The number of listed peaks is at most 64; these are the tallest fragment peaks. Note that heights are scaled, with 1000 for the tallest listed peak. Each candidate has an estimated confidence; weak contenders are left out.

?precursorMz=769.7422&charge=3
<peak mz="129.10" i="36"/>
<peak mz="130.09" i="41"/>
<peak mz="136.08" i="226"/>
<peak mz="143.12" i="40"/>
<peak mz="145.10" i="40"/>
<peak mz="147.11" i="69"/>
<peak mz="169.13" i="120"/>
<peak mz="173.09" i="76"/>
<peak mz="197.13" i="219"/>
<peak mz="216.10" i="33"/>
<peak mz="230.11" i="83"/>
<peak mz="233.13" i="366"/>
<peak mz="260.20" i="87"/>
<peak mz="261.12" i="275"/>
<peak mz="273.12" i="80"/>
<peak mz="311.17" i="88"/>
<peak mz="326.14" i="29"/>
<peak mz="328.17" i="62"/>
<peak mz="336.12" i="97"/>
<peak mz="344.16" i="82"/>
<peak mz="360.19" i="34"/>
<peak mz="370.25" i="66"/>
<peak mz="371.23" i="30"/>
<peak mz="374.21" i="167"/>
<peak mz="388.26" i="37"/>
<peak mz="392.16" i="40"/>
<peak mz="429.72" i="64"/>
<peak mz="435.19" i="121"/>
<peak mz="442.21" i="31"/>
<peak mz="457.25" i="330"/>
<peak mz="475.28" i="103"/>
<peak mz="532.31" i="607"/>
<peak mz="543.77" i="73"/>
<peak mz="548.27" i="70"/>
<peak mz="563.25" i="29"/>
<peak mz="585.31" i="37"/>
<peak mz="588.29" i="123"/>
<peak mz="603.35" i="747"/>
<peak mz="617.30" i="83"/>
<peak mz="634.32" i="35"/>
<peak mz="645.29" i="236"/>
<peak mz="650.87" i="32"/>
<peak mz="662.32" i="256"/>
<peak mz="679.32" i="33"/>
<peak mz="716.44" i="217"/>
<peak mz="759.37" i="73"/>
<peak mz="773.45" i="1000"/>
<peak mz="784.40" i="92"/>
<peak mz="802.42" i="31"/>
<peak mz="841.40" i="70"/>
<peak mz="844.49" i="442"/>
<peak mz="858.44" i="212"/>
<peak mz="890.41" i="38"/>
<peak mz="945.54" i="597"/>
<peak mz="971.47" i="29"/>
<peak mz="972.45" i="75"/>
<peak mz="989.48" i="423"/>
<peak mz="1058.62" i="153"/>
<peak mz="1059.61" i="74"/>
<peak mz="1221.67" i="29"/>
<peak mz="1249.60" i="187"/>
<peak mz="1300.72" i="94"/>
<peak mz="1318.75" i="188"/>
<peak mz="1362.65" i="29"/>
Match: VGYDLNPVMPYLTAGIAGSQIK
Reliability: 99%
PTMs: none; Formula: C105H167N25O31S; Share of listed intensity explained: 87%; Cleavages seen: 16 of 21; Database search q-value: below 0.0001; Protein: 25 kDa outer-membrane immunogenic protein (omp25, Q44664); Organism: Brucella abortus; Precursor neutral mass: 2306.205 Da
What each peak is: 147.11 = y_1, 260.20 = y_2, 388.26 = y_3, 532.31 = y_5, 603.35 = y_6, 716.44 = y_7, 773.45 = y_8, 844.49 = y_9, 945.54 = y_10, 1058.62 = y_11, 1318.75 = y_13, 435.19 = b_4, 548.27 = b_5, 662.32 = b_6, 759.37 = b_7, 858.44 = b_8, 989.48 = b_9, 1249.60 = b_11, 130.09 = y_1-NH3, 370.25 = y_3-H2O, 371.23 = y_3-NH3, 1300.72 = y_13-H2O, 650.87 = y_13-H2O^2+, 645.29 = b_6-NH3, 841.40 = b_8-NH3, 971.47 = b_9-H2O, 972.45 = b_9-NH3, 129.10 = a_2, 634.32 = a_6, 145.10 = internal TA-CO, 173.09 = internal TA, 197.13 = internal PV, 216.10 = internal SQ, 230.11 = internal TAG, 233.13 = internal PY-CO, 261.12 = internal PY, 273.12 = internal GSQ, 311.17 = internal NPV, 328.17 = internal PVM, 336.12 = internal GYD, 344.16 = internal AGSQ, 374.21 = internal PYL, 392.16 = internal MPY, 442.21 = internal NPVM, 588.29 = internal PVMPY, 136.08 = imm. Y

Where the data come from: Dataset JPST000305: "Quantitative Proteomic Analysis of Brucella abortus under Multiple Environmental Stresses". The biological material was derived from Brucella abortus. The peptides come from proteins digested with trypsin. MS used: Q Exactive.